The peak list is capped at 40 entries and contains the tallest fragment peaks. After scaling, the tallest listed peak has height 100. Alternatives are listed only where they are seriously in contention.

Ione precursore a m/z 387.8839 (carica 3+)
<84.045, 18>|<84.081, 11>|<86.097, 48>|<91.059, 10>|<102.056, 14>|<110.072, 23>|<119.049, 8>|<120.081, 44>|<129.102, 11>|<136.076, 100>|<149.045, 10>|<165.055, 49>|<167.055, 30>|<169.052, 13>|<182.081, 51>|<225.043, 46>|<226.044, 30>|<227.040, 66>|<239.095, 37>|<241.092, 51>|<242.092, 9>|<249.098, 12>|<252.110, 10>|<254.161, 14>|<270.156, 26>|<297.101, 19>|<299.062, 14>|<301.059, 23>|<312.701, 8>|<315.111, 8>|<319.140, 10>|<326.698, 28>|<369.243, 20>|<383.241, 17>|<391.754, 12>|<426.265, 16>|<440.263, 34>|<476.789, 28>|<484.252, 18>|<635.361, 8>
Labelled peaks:
- 136.076: Y immonium
- 182.081: y1+
- 86.097: L/I immonium
- 440.263: b7++
- 326.698: b5++
- 270.156: b4++
- 84.045: E-H2O immonium
- 383.241: b6++
- 254.161: b2+
- 102.056: E immonium
- 635.361: b5-NH3+
Best candidate: RPREIINTY (prob. 99%)
PTMs: none
Monoisotopic mass: 1160.6302 Da
Error: -0.3 ppm
Share of listed intensity explained: 36%
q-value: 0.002
Protein: Pre-mRNA-splicing factor SYF1 (XAB2, Q9HCS7)
Observed mass: 1160.630 Da
Stretches of unproven order: R1-P2, R3-E4

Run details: organism=Homo sapiens. The workflow contained no protease digestion step. Note that the instrument was Q Exactive HF.